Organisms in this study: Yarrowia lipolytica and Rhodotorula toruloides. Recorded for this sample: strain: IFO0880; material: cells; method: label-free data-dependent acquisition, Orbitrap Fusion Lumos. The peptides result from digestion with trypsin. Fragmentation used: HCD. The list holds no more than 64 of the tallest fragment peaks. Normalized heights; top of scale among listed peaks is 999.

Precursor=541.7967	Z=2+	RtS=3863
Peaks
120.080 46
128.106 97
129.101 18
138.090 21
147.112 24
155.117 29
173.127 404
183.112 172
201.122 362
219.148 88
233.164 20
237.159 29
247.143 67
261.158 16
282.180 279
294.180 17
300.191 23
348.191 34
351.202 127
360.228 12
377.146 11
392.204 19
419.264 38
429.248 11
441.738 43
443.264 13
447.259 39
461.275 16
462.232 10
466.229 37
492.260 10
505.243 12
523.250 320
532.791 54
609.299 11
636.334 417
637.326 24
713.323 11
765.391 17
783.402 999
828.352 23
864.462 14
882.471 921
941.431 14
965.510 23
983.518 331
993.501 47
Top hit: VTVFIGDGFK (0.99)
Formula: C52H79N11O14
Calculated mass: 1081.5808 Da
Precursor mass error: -1.8 ppm
Cleavages seen: 9 of 9
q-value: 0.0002
Neutral mass: 1081.579 Da
Order not fixed by the main ion series: none
Fragment matches:
120.080 → imm. F
129.101 → y1-H2O
147.112 → y1
173.127 → a2
183.112 → b2-H2O
201.122 → b2
219.148 → internal VF-CO
233.164 → internal FI-CO
247.143 → internal VF
261.158 → internal FI
282.180 → b3-H2O
294.180 → y2
300.191 → b3
348.191 → internal TVF
351.202 → y3
360.228 → internal VFI
377.146 → internal GDGF
392.204 → y7²⁺
419.264 → a4
429.248 → b4-H2O
441.738 → y8²⁺
447.259 → b4
461.275 → internal TVFI
466.229 → y4
492.260 → y9²⁺
505.243 → y5-H2O
523.250 → y5
532.791 → precursor-H2O²⁺
636.334 → y6
765.391 → y7-H2O
783.402 → y7
864.462 → y8-H2O
882.471 → y8
965.510 → y9-H2O
983.518 → y9